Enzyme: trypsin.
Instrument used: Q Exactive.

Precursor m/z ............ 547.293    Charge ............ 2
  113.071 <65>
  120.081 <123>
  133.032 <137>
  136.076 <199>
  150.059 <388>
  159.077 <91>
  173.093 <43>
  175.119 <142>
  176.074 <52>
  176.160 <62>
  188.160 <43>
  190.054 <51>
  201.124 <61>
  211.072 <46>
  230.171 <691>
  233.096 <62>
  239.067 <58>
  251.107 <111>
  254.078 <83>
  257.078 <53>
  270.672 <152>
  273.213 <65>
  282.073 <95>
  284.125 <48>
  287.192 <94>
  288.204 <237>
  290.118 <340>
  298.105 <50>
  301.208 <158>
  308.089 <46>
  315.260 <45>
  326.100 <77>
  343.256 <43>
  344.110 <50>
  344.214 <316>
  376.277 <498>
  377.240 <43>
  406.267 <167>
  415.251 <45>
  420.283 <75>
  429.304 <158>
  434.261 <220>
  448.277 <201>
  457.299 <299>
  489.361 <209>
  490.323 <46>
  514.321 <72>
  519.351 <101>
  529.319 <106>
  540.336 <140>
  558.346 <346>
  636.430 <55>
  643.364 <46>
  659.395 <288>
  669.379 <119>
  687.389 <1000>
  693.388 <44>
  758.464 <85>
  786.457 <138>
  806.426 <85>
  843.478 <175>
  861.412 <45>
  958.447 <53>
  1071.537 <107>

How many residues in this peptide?
It has 8 residues.

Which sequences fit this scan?
(+229.16)-NITEVGTM (0.99)

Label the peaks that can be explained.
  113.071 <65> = ?
  120.081 <123> = ?
  133.032 <137> = ?
  136.076 <199> = ?
  150.059 <388> = y1
  159.077 <91> = ?
  173.093 <43> = ?
  175.119 <142> = ?
  176.074 <52> = ?
  176.160 <62> = ?
  188.160 <43> = ?
  190.054 <51> = ?
  201.124 <61> = ?
  211.072 <46> = ?
  230.171 <691> = tag ion
  233.096 <62> = y2-H2O
  239.067 <58> = ?
  251.107 <111> = y2
  254.078 <83> = ?
  257.078 <53> = ?
  270.672 <152> = ?
  273.213 <65> = ?
  282.073 <95> = ?
  284.125 <48> = ?
  287.192 <94> = ?
  288.204 <237> = ?
  290.118 <340> = y3-H2O
  298.105 <50> = ?
  301.208 <158> = ?
  308.089 <46> = ?
  315.260 <45> = ?
  326.100 <77> = ?
  343.256 <43> = ?
  344.110 <50> = ?
  344.214 <316> = b1
  376.277 <498> = ?
  377.240 <43> = ?
  406.267 <167> = ?
  415.251 <45> = ?
  420.283 <75> = ?
  429.304 <158> = a2
  434.261 <220> = ?
  448.277 <201> = ?
  457.299 <299> = b2
  489.361 <209> = ?
  490.323 <46> = ?
  514.321 <72> = ?
  519.351 <101> = ?
  529.319 <106> = ?
  540.336 <140> = b3-H2O
  558.346 <346> = b3
  636.430 <55> = ?
  643.364 <46> = ?
  659.395 <288> = a4
  669.379 <119> = b4-H2O
  687.389 <1000> = b4
  693.388 <44> = ?
  758.464 <85> = a5
  786.457 <138> = b5
  806.426 <85> = ?
  843.478 <175> = b6
  861.412 <45> = ?
  958.447 <53> = ?
  1071.537 <107> = ?

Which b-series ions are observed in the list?
b1, b2, b3, b4, b5 and b6.

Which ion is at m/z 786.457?
What appears at m/z 786.457 is b5, namely the first 5 residues (NITEV), charge 1+.

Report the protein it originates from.
Branched-chain-amino-acid aminotransferase, mitochondrial (BAT1, P38891), residues 251 to 258 (other genes whose proteins hold it: 1).